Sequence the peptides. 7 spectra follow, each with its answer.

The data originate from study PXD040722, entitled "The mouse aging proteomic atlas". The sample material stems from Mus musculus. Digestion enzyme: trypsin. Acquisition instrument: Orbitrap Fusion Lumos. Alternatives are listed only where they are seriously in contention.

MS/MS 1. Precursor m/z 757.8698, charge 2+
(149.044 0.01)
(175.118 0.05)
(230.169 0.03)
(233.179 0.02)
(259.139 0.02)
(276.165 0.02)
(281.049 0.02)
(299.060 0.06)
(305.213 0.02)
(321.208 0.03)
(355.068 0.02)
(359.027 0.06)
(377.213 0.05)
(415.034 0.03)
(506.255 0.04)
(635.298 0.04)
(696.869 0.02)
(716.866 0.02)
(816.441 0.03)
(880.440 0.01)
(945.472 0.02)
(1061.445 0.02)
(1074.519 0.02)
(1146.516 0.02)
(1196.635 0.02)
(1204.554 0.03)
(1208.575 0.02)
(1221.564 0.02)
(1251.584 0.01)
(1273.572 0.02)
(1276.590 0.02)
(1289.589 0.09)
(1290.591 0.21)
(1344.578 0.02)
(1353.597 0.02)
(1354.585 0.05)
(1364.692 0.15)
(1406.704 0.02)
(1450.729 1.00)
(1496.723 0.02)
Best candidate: (ac)-M(ox)EK(tmtpro)EEETTR - 90%
Chemical formula: C55[13C]7H104N14[15N]2O25S
Explained intensity: 14%
Backbone bonds with an ion: 6 of 8
Organism: Mus musculus
Explained peaks:
(149.044 0.01) n/a
(175.118 0.05) y1
(230.169 0.03) n/a
(233.179 0.02) n/a
(259.139 0.02) y2-NH3
(276.165 0.02) y2
(281.049 0.02) n/a
(299.060 0.06) n/a
(305.213 0.02) whole tag
(321.208 0.03) n/a
(355.068 0.02) n/a
(359.027 0.06) n/a
(377.213 0.05) y3
(415.034 0.03) n/a
(506.255 0.04) y4
(635.298 0.04) y5
(696.869 0.02) n/a
(716.866 0.02) n/a
(816.441 0.03) b4-CH4SO
(880.440 0.01) b4
(945.472 0.02) n/a
(1061.445 0.02) n/a
(1074.519 0.02) b6-CH4SO
(1146.516 0.02) n/a
(1196.635 0.02) y7
(1204.554 0.03) n/a
(1208.575 0.02) n/a
(1221.564 0.02) b7-H2O
(1251.584 0.01) n/a
(1273.572 0.02) n/a
(1276.590 0.02) n/a
(1289.589 0.09) n/a
(1290.591 0.21) n/a
(1344.578 0.02) n/a
(1353.597 0.02) n/a
(1354.585 0.05) n/a
(1364.692 0.15) n/a
(1406.704 0.02) n/a
(1450.729 1.00) n/a
(1496.723 0.02) n/a

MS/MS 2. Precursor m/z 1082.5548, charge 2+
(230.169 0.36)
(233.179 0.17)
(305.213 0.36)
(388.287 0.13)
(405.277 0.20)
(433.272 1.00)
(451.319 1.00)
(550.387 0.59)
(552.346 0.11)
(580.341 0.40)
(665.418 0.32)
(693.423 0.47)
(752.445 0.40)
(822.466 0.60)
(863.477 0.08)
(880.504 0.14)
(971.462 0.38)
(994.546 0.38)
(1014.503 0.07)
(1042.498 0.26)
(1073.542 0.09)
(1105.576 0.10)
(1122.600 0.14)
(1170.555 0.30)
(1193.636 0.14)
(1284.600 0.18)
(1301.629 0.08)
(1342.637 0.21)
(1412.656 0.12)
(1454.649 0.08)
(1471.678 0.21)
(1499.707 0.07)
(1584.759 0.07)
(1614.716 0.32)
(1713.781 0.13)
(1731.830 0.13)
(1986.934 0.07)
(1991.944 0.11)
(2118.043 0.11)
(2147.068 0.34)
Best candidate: [+304.2071]-QFLEC[+45.9877]AQNQSDVK[+304.2071] - 90%
Explained peaks:
(230.169 0.36) n/a
(233.179 0.17) n/a
(305.213 0.36) whole tag
(388.287 0.13) n/a
(405.277 0.20) a1
(433.272 1.00) b1
(451.319 1.00) y1
(550.387 0.59) y2
(552.346 0.11) a2
(580.341 0.40) b2
(665.418 0.32) y3
(693.423 0.47) b3
(752.445 0.40) y4
(822.466 0.60) b4
(863.477 0.08) y5-NH3
(880.504 0.14) y5
(971.462 0.38) b5
(994.546 0.38) y6
(1014.503 0.07) a6
(1042.498 0.26) b6
(1073.542 0.09) parent-H2O++
(1105.576 0.10) y7-NH3
(1122.600 0.14) y7
(1170.555 0.30) b7
(1193.636 0.14) y8
(1284.600 0.18) b8
(1301.629 0.08) n/a
(1342.637 0.21) y9
(1412.656 0.12) b9
(1454.649 0.08) y10-NH3
(1471.678 0.21) y10
(1499.707 0.07) n/a
(1584.759 0.07) y11
(1614.716 0.32) b11
(1713.781 0.13) b12
(1731.830 0.13) y12
(1986.934 0.07) n/a
(1991.944 0.11) n/a
(2118.043 0.11) n/a
(2147.068 0.34) n/a

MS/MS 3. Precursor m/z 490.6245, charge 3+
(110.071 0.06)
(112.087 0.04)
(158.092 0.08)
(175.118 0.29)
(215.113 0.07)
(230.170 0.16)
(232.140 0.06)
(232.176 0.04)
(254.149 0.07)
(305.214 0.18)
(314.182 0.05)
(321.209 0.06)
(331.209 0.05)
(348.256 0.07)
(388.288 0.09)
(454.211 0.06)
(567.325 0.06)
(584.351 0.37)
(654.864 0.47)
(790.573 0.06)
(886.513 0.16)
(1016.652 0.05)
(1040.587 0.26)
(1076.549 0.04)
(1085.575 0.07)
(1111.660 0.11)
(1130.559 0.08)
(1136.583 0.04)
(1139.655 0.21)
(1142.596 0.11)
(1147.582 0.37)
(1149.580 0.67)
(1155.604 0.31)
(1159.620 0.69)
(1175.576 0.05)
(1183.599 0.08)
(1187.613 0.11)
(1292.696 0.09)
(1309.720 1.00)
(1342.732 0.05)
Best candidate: [+304.2071]-C[+45.9877]K[+304.2071]PGVVGR - 90%
Organism: Mus musculus
Explained peaks:
(110.071 0.06) n/a
(112.087 0.04) imm R-NH3
(158.092 0.08) y1-NH3
(175.118 0.29) y1
(215.113 0.07) y2-NH3
(230.170 0.16) n/a
(232.140 0.06) y2
(232.176 0.04) n/a
(254.149 0.07) PGV internal
(305.214 0.18) whole tag
(314.182 0.05) y3-NH3
(321.209 0.06) n/a
(331.209 0.05) y3
(348.256 0.07) n/a
(388.288 0.09) n/a
(454.211 0.06) b1
(567.325 0.06) y6-NH3
(584.351 0.37) y6
(654.864 0.47) n/a
(790.573 0.06) n/a
(886.513 0.16) b2
(1016.652 0.05) y7
(1040.587 0.26) b4
(1076.549 0.04) n/a
(1085.575 0.07) n/a
(1111.660 0.11) a5
(1130.559 0.08) n/a
(1136.583 0.04) n/a
(1139.655 0.21) b5
(1142.596 0.11) n/a
(1147.582 0.37) n/a
(1149.580 0.67) n/a
(1155.604 0.31) n/a
(1159.620 0.69) n/a
(1175.576 0.05) n/a
(1183.599 0.08) n/a
(1187.613 0.11) n/a
(1292.696 0.09) n/a
(1309.720 1.00) n/a
(1342.732 0.05) n/a

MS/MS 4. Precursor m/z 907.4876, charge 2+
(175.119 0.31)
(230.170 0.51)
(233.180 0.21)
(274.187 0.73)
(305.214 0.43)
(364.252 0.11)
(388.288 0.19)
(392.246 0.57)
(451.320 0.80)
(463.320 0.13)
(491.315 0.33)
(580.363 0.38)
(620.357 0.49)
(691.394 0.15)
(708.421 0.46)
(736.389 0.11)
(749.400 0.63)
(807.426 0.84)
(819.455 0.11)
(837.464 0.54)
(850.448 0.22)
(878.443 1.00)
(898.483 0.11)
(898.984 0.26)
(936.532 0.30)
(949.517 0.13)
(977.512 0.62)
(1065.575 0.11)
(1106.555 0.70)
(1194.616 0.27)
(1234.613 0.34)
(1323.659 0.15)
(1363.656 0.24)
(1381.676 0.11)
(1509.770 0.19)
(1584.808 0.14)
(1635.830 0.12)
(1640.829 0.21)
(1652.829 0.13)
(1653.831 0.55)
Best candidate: (tmtpro)-SVEEEVEQEK(tmtpro) - 99%
Chemical formula: C65[13C]14H130N14[15N]4O29
Explained intensity: 67%
Backbone bonds with an ion: 9 of 9
Organism: Mus musculus
Explained peaks:
(175.119 0.31) n/a
(230.170 0.51) n/a
(233.180 0.21) n/a
(274.187 0.73) n/a
(305.214 0.43) whole tag
(364.252 0.11) a1
(388.288 0.19) n/a
(392.246 0.57) b1
(451.320 0.80) y1
(463.320 0.13) a2
(491.315 0.33) b2
(580.363 0.38) y2
(620.357 0.49) b3
(691.394 0.15) y3-NH3
(708.421 0.46) y3
(736.389 0.11) n/a
(749.400 0.63) b4
(807.426 0.84) n/a
(819.455 0.11) y4-H2O
(837.464 0.54) y4
(850.448 0.22) a5
(878.443 1.00) b5
(898.483 0.11) parent-H2O++
(898.984 0.26) n/a
(936.532 0.30) y5
(949.517 0.13) a6
(977.512 0.62) b6
(1065.575 0.11) y6
(1106.555 0.70) b7
(1194.616 0.27) y7
(1234.613 0.34) b8
(1323.659 0.15) y8
(1363.656 0.24) b9
(1381.676 0.11) n/a
(1509.770 0.19) n/a
(1584.808 0.14) n/a
(1635.830 0.12) n/a
(1640.829 0.21) n/a
(1652.829 0.13) n/a
(1653.831 0.55) n/a

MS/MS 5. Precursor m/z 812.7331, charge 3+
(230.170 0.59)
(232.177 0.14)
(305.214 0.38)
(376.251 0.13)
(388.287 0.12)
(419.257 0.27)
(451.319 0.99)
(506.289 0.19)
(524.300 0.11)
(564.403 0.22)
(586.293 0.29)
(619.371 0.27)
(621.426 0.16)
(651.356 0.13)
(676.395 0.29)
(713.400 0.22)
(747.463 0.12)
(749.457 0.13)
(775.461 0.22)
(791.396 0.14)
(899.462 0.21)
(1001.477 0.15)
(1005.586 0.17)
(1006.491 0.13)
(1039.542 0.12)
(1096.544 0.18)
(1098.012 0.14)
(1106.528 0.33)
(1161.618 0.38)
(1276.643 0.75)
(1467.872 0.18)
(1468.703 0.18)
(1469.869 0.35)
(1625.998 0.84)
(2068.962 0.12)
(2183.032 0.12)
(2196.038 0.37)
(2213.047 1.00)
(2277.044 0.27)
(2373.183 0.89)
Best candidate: [+304.2071]-NSLGVRDDDNM[+15.9949]GEC[+45.9877]LK[+304.2071] - 90%
Explained peaks:
(230.170 0.59) n/a
(232.177 0.14) n/a
(305.214 0.38) whole tag
(376.251 0.13) n/a
(388.287 0.12) n/a
(419.257 0.27) b1
(451.319 0.99) y1
(506.289 0.19) b2
(524.300 0.11) n/a
(564.403 0.22) y2
(586.293 0.29) n/a
(619.371 0.27) b3
(621.426 0.16) n/a
(651.356 0.13) n/a
(676.395 0.29) b4
(713.400 0.22) y3
(747.463 0.12) a5
(749.457 0.13) n/a
(775.461 0.22) b5
(791.396 0.14) parent-CH4SO+++
(899.462 0.21) y5
(1001.477 0.15) n/a
(1005.586 0.17) n/a
(1006.491 0.13) n/a
(1039.542 0.12) n/a
(1096.544 0.18) y7-CH4SO
(1098.012 0.14) n/a
(1106.528 0.33) n/a
(1161.618 0.38) b8
(1276.643 0.75) b9
(1467.872 0.18) n/a
(1468.703 0.18) n/a
(1469.869 0.35) n/a
(1625.998 0.84) n/a
(2068.962 0.12) n/a
(2183.032 0.12) n/a
(2196.038 0.37) n/a
(2213.047 1.00) n/a
(2277.044 0.27) n/a
(2373.183 0.89) n/a

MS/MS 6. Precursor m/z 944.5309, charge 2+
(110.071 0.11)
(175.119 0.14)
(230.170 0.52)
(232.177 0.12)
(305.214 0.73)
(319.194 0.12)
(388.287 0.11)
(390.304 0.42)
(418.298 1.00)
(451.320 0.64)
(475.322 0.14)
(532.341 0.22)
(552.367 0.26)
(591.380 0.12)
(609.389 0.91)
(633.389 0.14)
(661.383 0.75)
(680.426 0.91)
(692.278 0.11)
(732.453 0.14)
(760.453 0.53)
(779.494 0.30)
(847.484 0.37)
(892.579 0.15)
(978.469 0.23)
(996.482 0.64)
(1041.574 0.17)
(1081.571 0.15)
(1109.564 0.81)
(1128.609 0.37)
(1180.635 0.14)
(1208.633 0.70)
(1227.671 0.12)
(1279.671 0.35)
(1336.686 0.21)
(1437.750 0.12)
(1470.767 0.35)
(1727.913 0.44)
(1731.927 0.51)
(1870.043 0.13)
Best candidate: [+304.2071]-LGGEVSC[+45.9877]LVAGTK[+304.2071] - 90%
Organism: Mus musculus
Explained peaks:
(110.071 0.11) n/a
(175.119 0.14) n/a
(230.170 0.52) n/a
(232.177 0.12) n/a
(305.214 0.73) whole tag
(319.194 0.12) n/a
(388.287 0.11) n/a
(390.304 0.42) a1
(418.298 1.00) b1
(451.320 0.64) y1
(475.322 0.14) b2
(532.341 0.22) b3
(552.367 0.26) y2
(591.380 0.12) y3-H2O
(609.389 0.91) y3
(633.389 0.14) a4
(661.383 0.75) b4
(680.426 0.91) y4
(692.278 0.11) n/a
(732.453 0.14) a5
(760.453 0.53) b5
(779.494 0.30) y5
(847.484 0.37) b6
(892.579 0.15) y6
(978.469 0.23) b7-H2O
(996.482 0.64) b7
(1041.574 0.17) y7
(1081.571 0.15) a8
(1109.564 0.81) b8
(1128.609 0.37) y8
(1180.635 0.14) a9
(1208.633 0.70) b9
(1227.671 0.12) y9
(1279.671 0.35) b10
(1336.686 0.21) b11
(1437.750 0.12) b12
(1470.767 0.35) y12
(1727.913 0.44) n/a
(1731.927 0.51) n/a
(1870.043 0.13) n/a

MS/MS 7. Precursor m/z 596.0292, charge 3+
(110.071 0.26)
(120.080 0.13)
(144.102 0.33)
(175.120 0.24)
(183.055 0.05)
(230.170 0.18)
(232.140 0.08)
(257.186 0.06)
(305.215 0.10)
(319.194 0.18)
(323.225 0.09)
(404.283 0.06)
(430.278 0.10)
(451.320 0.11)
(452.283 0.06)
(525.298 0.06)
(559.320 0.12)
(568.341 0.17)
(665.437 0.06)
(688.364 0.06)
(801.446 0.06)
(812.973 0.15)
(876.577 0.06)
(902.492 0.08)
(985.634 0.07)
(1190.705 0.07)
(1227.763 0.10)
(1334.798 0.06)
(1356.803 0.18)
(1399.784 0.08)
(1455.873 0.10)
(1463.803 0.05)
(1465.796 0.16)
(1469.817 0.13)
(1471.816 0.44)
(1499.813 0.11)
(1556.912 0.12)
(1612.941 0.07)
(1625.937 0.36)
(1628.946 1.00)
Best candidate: (tmtpro)-FK(tmtpro)TIEEVVGR - 99%
Chemical formula: C69[13C]14H138N16[15N]4O22
Explained intensity: 26%
Backbone bonds with an ion: 9 of 9
Organism: Mus musculus
Explained peaks:
(110.071 0.26) n/a
(120.080 0.13) imm F
(144.102 0.33) n/a
(175.120 0.24) y1
(183.055 0.05) n/a
(230.170 0.18) n/a
(232.140 0.08) y2
(257.186 0.06) n/a
(305.215 0.10) whole tag
(319.194 0.18) n/a
(323.225 0.09) n/a
(404.283 0.06) n/a
(430.278 0.10) y4
(451.320 0.11) n/a
(452.283 0.06) b1
(525.298 0.06) n/a
(559.320 0.12) y5
(568.341 0.17) n/a
(665.437 0.06) n/a
(688.364 0.06) y6
(801.446 0.06) y7
(812.973 0.15) n/a
(876.577 0.06) n/a
(902.492 0.08) y8
(985.634 0.07) b3
(1190.705 0.07) n/a
(1227.763 0.10) b5
(1334.798 0.06) y9
(1356.803 0.18) b6
(1399.784 0.08) n/a
(1455.873 0.10) b7
(1463.803 0.05) n/a
(1465.796 0.16) n/a
(1469.817 0.13) n/a
(1471.816 0.44) n/a
(1499.813 0.11) n/a
(1556.912 0.12) n/a
(1612.941 0.07) n/a
(1625.937 0.36) n/a
(1628.946 1.00) n/a